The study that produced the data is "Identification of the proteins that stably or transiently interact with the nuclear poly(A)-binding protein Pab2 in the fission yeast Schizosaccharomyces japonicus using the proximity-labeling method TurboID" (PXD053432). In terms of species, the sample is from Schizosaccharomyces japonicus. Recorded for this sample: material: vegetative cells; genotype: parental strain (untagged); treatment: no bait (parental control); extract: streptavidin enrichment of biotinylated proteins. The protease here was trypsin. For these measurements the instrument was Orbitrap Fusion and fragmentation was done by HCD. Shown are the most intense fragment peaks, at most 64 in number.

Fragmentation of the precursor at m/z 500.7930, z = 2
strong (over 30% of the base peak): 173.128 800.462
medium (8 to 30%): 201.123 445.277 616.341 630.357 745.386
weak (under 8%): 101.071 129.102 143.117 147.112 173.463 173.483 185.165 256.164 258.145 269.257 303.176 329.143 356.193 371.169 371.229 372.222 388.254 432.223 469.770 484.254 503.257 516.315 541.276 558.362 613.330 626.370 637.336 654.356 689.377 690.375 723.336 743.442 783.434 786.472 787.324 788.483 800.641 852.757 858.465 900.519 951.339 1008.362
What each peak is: y1 = 147.112 | y3 = 388.254 | y4 = 445.277 | y5 = 516.315 | y6 = 630.357 | y7 = 743.442 | y7(2+) = 372.222 | y8 = 800.462 | b2 = 201.123 | b3 = 258.145 | b4 = 371.229 | b7 = 613.330 | y1-H2O = 129.102 | y8-NH3 = 783.434 | a2 = 173.128 | internal GINA = 356.193 | internal NAGQ = 371.169 | imm. Q = 101.071
Peptide: TVGINAGQLK
Probability correct: 0.99
Calculated monoisotopic mass: 999.5713 Da; Share of listed intensity explained: 72%; Specificity: one end was not made by the enzyme